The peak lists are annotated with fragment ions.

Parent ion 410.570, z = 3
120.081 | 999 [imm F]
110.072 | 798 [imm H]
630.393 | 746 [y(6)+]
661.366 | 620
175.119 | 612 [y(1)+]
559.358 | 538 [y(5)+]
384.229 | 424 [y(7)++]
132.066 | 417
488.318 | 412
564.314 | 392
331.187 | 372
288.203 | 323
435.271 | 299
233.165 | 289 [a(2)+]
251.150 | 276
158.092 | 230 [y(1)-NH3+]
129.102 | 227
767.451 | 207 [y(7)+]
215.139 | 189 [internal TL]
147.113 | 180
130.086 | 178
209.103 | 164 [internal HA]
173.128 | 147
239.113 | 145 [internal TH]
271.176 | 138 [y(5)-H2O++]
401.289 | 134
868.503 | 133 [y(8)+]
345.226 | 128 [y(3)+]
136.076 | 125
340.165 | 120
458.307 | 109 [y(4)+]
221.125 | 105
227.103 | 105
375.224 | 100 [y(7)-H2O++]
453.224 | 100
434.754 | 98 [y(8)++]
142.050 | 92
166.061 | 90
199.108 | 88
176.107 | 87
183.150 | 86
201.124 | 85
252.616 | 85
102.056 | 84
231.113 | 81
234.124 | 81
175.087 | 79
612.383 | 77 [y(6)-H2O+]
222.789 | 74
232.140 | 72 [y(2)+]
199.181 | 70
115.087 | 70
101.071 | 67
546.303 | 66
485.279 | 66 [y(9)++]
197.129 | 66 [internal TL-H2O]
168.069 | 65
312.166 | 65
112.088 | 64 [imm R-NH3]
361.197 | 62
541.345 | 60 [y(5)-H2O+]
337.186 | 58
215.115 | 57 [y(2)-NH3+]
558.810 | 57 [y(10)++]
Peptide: IFTTHATLLGR, almost certain, 99%
PTMs: none | Calculated monoisotopic mass: 1228.6928 Da | Share of listed intensity explained: 52%

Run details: Organism: Homo sapiens. Conditions of this sample: material: liver tissue; method: LC-MS/MS, Q Exactive HF. The experiment used HCD for fragmentation.